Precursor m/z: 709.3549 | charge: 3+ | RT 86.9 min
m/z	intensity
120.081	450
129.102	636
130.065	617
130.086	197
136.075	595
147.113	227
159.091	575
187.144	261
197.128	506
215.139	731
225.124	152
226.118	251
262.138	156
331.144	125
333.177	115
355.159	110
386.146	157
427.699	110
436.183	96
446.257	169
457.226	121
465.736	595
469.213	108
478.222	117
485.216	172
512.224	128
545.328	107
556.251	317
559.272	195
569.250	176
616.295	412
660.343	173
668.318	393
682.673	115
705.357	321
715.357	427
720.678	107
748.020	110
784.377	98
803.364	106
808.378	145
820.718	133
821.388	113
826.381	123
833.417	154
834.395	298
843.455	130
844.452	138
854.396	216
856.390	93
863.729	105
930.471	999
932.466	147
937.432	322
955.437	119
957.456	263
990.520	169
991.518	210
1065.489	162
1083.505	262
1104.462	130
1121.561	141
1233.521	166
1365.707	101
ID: TC[+57.0215]IHGVWTQLPQC[+57.0215]VAIDK [98%]
Error: -0.9 ppm; Bond coverage: 13 of 17; Source protein: Complement factor H (CFH, P08603); Measured neutral mass: 2125.043 Da; Specificity: one end was not made by the enzyme; Order not shown by the fragments: T1-H4, A15-I16
Fragment annotation: 930.471 y8, 129.102 y1-H2O, 465.736 y8^2, 159.091 imm(W), 668.318 b6, 937.432 b8-H2O, 705.357 y6, 556.251 int. PQC[+57.0215]VA, 1083.505 b9, 147.113 y1, 854.396 b7, 130.086 y1-NH3, 569.250 b5, 485.216 int. PQC[+57.0215]V, 446.257 y4, 1065.489 b9-H2O, 386.146 int. PQC[+57.0215], 262.138 y2, 833.417 y7, 512.224 b4, 331.144 int. C[+57.0215]VA, 457.226 y8-NH3^2, 955.437 b8, 478.222 b8^2, 427.699 b7^2, 469.213 b8-H2O^2, 545.328 y5

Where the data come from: organism=Homo sapiens. Conditions of this sample: material: L-PRF conditioned medium; extract: conditioned medium, 3 kDa ultrafiltration. Digest: trypsin. Fragment spectra were generated by HCD and measured on LTQ Orbitrap Elite.